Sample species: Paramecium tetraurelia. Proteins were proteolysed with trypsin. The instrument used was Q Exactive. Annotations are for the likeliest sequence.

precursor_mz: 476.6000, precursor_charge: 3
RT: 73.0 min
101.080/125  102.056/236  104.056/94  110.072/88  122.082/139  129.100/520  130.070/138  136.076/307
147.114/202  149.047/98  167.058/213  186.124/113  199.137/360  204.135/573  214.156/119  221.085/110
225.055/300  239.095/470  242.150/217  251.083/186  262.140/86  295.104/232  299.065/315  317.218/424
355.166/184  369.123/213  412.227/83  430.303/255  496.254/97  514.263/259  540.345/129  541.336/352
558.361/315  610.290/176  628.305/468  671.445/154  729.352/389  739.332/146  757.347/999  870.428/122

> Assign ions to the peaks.
147.114: y1 +K | 204.135: y2 +G | 317.218: y3 +I | 430.303: y4 +I | 558.361: y5 +Q | 671.445: y6 +L | 514.263: b4 | 628.305: b5 +N | 757.347: b6 +E | 870.428: b7 +L | 186.124: y2-H2O | 541.336: y5-NH3 | 496.254: b4-H2O | 610.290: b5-H2O | 739.332: b6-H2O | 102.056: a1 | 729.352: a6 | 214.156: int. LQ-CO | 242.150: int. LQ

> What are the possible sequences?
ERLDNELQIIGK [very strong]